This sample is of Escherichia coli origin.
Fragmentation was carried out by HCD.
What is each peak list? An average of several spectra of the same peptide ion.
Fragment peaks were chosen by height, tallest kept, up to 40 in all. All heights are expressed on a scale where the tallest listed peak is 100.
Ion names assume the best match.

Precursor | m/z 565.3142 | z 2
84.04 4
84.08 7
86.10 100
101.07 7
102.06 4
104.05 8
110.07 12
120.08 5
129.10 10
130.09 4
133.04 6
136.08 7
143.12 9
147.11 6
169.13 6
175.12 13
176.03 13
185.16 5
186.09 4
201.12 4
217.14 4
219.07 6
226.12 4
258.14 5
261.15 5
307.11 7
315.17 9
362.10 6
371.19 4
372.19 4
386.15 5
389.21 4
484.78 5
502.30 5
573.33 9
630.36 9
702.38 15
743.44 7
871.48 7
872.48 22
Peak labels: 86.10 immonium L/I, 872.48 y8, 702.38 y6, 129.10 y1-H2O, 573.33 y5, 315.17 b4, 101.07 immonium Q, 84.08 immonium K-NH3, 147.11 y1, 502.30 y4, 258.14 b3, 261.15 y2, 484.78 y9-NH3²⁺, 84.04 immonium E-H2O, 130.09 y1-NH3, 389.21 y3, 371.19 internal GIEA, 372.19 y3-NH3, 102.06 immonium E
Likeliest peptide: SGIGIEALQNK
Match probability: 0.99
Modified residues: none
Formula: C48H84N14O17
Theoretical neutral mass: 1128.6139 Da
Bonds covered: 8 of 10
From protein: PTS system galactitol-specific EIIB component (gatB, P37188)
Residues: 77-87
Protein's organism: Escherichia coli